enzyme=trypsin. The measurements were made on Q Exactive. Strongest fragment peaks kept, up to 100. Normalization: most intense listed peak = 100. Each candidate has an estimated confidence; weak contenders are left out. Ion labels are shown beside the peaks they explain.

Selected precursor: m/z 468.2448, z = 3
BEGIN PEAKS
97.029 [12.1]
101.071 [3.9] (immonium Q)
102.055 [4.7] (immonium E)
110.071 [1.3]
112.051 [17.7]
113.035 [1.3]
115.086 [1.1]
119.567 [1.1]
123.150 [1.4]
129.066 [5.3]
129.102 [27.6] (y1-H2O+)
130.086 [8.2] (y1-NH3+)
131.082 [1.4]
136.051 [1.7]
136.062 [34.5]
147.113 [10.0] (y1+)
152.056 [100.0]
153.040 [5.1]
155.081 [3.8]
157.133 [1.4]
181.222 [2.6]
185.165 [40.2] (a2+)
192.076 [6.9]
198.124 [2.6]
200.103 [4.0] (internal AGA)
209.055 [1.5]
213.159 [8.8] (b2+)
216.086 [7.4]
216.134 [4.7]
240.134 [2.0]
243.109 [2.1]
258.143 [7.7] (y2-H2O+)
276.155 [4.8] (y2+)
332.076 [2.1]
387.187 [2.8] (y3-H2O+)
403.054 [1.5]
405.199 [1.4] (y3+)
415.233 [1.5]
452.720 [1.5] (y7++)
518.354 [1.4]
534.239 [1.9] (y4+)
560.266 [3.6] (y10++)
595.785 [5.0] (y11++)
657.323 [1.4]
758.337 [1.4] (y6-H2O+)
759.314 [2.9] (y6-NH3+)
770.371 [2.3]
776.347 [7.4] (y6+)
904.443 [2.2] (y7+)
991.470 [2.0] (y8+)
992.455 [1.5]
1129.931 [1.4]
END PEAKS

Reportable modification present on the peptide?
Negative.

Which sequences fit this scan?
VIAGASKNQEEEK - very strong, 99%